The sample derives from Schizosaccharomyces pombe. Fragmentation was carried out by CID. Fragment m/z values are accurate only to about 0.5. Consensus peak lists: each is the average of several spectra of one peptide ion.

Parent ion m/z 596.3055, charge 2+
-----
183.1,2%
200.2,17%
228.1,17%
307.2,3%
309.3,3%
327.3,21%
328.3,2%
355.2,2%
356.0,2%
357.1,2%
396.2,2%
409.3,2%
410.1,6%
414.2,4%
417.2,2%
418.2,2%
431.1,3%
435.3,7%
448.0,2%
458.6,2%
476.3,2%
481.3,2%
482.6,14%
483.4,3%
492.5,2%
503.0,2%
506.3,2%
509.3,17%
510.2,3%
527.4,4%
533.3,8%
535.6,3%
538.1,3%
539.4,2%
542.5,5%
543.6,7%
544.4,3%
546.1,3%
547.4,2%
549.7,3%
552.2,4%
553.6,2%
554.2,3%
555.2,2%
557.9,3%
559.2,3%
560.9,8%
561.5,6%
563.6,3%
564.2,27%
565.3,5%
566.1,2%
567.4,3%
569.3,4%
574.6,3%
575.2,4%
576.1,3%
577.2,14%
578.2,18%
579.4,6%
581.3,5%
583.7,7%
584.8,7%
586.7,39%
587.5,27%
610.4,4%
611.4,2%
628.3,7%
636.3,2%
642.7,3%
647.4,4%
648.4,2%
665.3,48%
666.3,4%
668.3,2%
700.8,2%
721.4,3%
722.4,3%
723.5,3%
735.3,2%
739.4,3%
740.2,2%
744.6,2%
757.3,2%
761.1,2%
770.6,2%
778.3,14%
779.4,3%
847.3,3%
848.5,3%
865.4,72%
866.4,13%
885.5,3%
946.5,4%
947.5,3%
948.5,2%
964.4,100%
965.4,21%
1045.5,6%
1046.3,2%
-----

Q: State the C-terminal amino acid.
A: Lysine, written K.

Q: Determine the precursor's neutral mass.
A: 1190.596 Da, where the mass equals 2 times (m/z − 1.00728).

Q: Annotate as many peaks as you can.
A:
- 964.4: y8
- 865.4: y7
- 665.3: y5
- 564.2: y4
- 327.3: b3
- 965.4: y8+i
- 200.2: a2
- 228.1: b2
- 509.3: b5-18
- 778.3: y6
- 482.6: y8(2+)
- 866.4: y7+i
- 628.3: b6
- 435.3: y3
- 1045.5: b9
- 565.3: y4+i
- 414.2: b4
- 610.4: b6-18
- 666.3: y5+i
- 946.5: y8-18
- 739.4: b7-18
- 307.2: y2
- 779.4: y6+i
- 885.5: b8
- 757.3: b7
- 396.2: b4-18
- 1046.3: b9+i
- 417.2: y3-18

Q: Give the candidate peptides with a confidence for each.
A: NIVSITEQC[Carbamidomethyl]K
Estimated confidence: firm

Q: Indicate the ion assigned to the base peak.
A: The peak at m/z 964.4 is y8: the last 8 residues (VSITEQCK), charge 1+.

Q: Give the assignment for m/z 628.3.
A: m/z 628.3 = b6; the first 6 residues (NIVSIT), charge 1+.